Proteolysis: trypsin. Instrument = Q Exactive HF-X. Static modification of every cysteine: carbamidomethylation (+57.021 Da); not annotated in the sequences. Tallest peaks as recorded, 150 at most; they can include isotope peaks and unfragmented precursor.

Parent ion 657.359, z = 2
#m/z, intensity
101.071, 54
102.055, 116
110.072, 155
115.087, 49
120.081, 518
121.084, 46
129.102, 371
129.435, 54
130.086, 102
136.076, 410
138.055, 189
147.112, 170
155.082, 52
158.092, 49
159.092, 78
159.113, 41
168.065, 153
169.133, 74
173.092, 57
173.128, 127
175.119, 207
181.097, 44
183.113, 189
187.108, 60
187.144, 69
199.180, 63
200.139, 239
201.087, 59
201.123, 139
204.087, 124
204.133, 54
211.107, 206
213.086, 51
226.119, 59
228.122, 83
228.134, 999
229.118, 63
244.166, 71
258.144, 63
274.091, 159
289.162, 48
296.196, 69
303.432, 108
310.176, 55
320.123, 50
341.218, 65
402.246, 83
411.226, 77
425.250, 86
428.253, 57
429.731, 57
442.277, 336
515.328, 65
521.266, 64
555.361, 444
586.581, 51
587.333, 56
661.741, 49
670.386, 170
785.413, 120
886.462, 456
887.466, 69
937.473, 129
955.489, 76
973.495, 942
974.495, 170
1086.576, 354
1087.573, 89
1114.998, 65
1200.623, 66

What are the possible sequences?
LNISTDDLPGLR - firm

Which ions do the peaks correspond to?
155.082 is PG internal, 158.092 is y(1)-NH3, 173.128 is IS-CO internal, 175.119 is y(1), 183.113 is IS-H2O internal, 200.139 is a(2), 201.123 is IS internal, 211.107 is b(2)-NH3, 228.134 is b(2), 229.118 is DL internal, 341.218 is b(3), 411.226 is b(4)-NH3, 425.250 is y(4)-NH3, 428.253 is b(4), 442.277 is y(4), 555.361 is y(5), 670.386 is y(6), 785.413 is y(7), 886.462 is y(8), 887.466 is y(8) isotope, 955.489 is y(9)-H2O, 973.495 is y(9), 974.495 is y(9) isotope, 1086.576 is y(10), 1087.573 is y(10) isotope, 1200.623 is y(11)